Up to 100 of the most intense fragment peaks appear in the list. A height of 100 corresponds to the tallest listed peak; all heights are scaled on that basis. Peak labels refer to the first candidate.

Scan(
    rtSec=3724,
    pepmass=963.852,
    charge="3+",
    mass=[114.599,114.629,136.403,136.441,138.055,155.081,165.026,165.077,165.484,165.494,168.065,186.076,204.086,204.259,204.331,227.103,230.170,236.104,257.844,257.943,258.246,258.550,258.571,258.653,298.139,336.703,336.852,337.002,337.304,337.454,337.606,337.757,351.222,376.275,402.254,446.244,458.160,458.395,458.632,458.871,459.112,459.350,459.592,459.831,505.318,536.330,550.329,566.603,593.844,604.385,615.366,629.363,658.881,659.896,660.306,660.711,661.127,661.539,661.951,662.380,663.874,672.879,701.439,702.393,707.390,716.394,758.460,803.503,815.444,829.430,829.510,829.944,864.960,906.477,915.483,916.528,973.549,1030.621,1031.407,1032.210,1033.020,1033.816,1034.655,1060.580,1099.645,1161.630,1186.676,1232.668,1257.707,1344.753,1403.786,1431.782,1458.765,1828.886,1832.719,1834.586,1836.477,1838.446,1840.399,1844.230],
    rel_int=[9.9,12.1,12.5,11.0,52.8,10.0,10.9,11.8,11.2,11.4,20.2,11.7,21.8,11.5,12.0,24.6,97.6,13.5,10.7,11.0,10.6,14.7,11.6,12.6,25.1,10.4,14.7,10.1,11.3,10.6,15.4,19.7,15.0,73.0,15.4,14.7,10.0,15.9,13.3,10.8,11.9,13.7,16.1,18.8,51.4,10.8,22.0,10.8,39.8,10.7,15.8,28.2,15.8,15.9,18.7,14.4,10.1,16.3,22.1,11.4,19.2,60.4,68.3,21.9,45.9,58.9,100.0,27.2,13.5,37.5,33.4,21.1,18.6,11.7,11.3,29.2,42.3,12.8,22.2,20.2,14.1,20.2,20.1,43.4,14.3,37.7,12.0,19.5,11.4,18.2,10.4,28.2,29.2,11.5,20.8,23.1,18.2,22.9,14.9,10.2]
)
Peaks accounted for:
376.275 y_1
505.318 y_2
604.385 y_3
701.439 y_4
351.222 y_4++
758.460 y_5
916.528 y_7
973.549 y_8
1060.580 y_9
1161.630 y_10
1232.668 y_11
1458.765 y_13
446.244 b_2
803.503 b_3
402.254 b_3++
1099.645 b_6
550.329 b_6++
1186.676 b_7
593.844 b_7++
1257.707 b_8
629.363 b_8++
1344.753 b_9
672.879 b_9++
1431.782 b_10
716.394 b_10++
864.960 b_13++
915.483 b_14++
663.874 b_9-H2O++
707.390 b_10-H2O++
906.477 b_14-H2O++
1403.786 a_10
155.081 internal-GP
227.103 internal-PE
298.139 internal-PEA
230.170 tag ion
Rank 1: [TMT6plex]-SEK[TMT6plex]PAQSASSPEATSGSAGPVEK[TMT6plex]
Reliability: high
Other candidates: -
Chemical formula: C114[13C]12H208N29[15N]3O44 | Monoisotopic mass: 2888.5336 Da | Share of listed intensity explained: 53% | Bonds covered: 17 of 22 | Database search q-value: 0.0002

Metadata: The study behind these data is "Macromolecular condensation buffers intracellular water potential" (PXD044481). Sample source (organism): Mus musculus. Conditions of this sample: material: primary lung fibroblasts; tmt channels: control, hypoosmotic, hyperosmotic, low temperature, high temperature (duplicates) mixed in one run. The protease used was trypsin. Instrument: Q Exactive; fragmentation: HCD.